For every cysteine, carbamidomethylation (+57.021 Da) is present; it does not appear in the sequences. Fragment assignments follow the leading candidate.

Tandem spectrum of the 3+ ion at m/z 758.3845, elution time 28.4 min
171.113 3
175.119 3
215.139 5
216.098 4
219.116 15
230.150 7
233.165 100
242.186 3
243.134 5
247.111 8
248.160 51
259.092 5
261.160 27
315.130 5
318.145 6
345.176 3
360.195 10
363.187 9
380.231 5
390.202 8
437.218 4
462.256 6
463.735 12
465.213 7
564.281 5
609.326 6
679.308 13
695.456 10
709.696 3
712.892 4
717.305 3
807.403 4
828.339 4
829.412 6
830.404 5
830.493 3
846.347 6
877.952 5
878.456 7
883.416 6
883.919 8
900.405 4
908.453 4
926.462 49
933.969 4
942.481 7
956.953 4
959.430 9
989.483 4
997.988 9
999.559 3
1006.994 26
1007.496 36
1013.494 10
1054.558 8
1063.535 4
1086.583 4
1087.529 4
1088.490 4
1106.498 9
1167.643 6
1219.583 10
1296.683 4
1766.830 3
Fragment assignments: 215.14 internal IE-CO, 216.10 internal NT, 230.15 y2-H2O, 233.17 a2, 242.19 internal IK, 243.13 internal IE, 248.16 y2, 259.09 internal EE, 261.16 b2, 318.15 internal PGY, 345.18 y3-H2O, 363.19 y3, 390.20 b3, 462.26 y4, 463.74 y8(2+), 465.21 internal PGYF, 564.28 internal PGYFV, 609.33 y5, 679.31 internal PGYFVD, 712.89 y12(2+), 717.31 b6-NH3, 829.41 y7, 877.95 y15(2+), 878.46 y15(2+) iso1, 908.45 y8-H2O, 926.46 y8, 942.48 y16(2+), 997.99 y17-H2O(2+), 1006.99 y17(2+), 1007.50 y17(2+) iso1, 1013.49 b17(2+), 1054.56 y9, 1063.54 y18(2+), 1088.49 b9-H2O, 1106.50 b9, 1167.64 y10, 1219.58 b10, 1296.68 y11
Rank 1: FIEENTDKEIKPGYFVDTK
Probability correct: 99%
Chemical formula: C104H157N23O34 | Calculated mass: 2272.1263 Da | Bond coverage: 14 of 18 | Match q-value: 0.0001 | Protein: tRNA-specific 2-thiouridylase MnmA (mnmA, A3DDC8) | Measured neutral mass: 2272.132 Da | Residues the ladder does not order: N5-D7, G13-Y14, T18-K19

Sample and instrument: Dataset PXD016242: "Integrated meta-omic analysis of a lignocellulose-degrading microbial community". Cells separated from substrate by centrifugation, bead-beating lysis, SDS-PAGE with each lane cut into 16 slices, in-gel trypsin digestion, C18 desalting; nanoLC-MS/MS on Q Exactive, 90 min gradient, data-dependent top-10, label-free quantification. Recorded for this sample: organism: SEM1b microbial consortium (Ruminiclostridium thermocellum, Coprothermobacter proteolyticus, Methanothermobacter thermautotrophicus and others); material: cells from culture; medium: spruce cellulose medium; time: 23 h. enzyme=trypsin. Fragmentation by HCD; spectra measured on Q Exactive.